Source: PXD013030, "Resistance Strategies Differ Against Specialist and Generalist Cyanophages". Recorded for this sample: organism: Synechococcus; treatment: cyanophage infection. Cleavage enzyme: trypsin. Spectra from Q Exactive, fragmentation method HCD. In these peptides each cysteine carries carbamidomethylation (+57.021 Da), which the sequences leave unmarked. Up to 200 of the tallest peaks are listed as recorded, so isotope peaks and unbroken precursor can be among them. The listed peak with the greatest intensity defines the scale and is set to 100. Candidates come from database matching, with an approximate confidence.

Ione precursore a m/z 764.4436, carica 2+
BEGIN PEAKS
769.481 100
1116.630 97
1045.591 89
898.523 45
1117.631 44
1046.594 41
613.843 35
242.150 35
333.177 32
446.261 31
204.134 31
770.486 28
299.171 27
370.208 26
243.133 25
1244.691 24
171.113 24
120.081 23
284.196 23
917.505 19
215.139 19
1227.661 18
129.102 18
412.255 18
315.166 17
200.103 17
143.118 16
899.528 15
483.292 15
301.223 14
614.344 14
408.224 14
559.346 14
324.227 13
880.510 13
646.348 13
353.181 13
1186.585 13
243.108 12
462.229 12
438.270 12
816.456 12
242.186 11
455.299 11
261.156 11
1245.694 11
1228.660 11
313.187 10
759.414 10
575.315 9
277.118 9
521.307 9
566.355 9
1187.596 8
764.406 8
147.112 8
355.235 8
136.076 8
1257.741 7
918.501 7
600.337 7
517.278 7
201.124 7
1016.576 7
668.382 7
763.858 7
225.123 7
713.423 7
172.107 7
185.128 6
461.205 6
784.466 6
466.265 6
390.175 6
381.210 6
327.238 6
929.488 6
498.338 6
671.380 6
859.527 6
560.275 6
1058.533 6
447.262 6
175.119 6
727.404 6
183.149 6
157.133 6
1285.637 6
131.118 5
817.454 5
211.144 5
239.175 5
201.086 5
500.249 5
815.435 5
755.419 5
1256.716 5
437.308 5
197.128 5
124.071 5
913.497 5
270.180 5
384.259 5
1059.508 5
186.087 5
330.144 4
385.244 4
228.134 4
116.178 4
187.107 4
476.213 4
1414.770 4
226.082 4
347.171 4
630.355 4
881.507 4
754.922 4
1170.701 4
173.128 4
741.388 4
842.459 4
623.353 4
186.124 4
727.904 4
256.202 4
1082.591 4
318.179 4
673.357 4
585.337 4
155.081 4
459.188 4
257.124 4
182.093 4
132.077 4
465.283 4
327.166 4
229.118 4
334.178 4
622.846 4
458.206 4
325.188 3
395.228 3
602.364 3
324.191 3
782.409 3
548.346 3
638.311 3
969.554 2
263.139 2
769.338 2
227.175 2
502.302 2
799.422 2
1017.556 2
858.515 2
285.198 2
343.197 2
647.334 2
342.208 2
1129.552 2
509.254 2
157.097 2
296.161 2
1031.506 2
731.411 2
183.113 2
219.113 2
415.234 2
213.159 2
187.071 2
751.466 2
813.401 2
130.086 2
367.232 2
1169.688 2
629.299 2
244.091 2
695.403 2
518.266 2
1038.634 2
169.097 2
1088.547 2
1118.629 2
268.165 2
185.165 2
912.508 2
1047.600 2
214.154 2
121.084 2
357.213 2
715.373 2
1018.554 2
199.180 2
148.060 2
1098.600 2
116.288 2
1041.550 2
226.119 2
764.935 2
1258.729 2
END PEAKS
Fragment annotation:
ion	m/z
y1	147.112
y2	204.134
y3	333.177
y4	446.261
y5	559.346
y7	769.481
y7++	385.244
y8	898.523
y9	1045.591
y10	1116.630
y11	1244.691
y11++	622.846
b2	171.113
b3	284.196
b4	412.255
b5	483.292
b6	630.355
y1-H2O	129.102
y1-NH3	130.086
y2-H2O	186.124
y2-NH3	187.107
y3-H2O	315.166
y7-H2O	751.466
y8-H2O	880.510
y11-NH3	1227.661
y11-H2O++	613.843
b4-NH3	395.228
b5-H2O	465.283
b5-NH3	466.265
b7-H2O	741.388
a2	143.118
a3	256.202
a4	384.259
a5	455.299
a6	602.364
internal QA-CO	172.107
internal PL-CO	183.149
internal EG	187.071
internal LL-CO	199.180
internal QA	200.103
internal PL	211.144
internal IQ-CO	214.154
internal IE-CO	215.139
internal AF	219.113
internal IE-H2O	225.123
internal LL	227.175
internal IQ	242.150
internal IE	243.133
internal FE	277.118
internal GIQ	299.171
internal IQA	313.187
internal PLL	324.227
internal QAF	347.171
internal GIQA	370.208
internal QAFE	476.213
internal PLLIE	566.355
imm. F	120.081
imm. F 13C	121.084
b3 13C	285.198
y3 13C	334.178
y4 13C	447.262
y11-H2O++ 13C	614.344
y11++ 13C	623.353
y7 13C	770.486
y8-H2O 13C	881.507
y8 13C	899.528
y9 13C	1046.594
y9 13C2	1047.600
y10 13C	1117.631
y10 13C2	1118.629
y11-NH3 13C	1228.660
y11 13C	1245.694
Leading candidate: LGIQAFEPLLIEGK
Probability correct: 99%
Mods: none | Molecular formula: C72H118N16O20 | Theoretical neutral mass: 1526.8708 Da | Error: +1.2 ppm | Intensity explained: 65% | Bonds covered: 11 of 13 | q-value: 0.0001 | Neutral mass: 1526.873 Da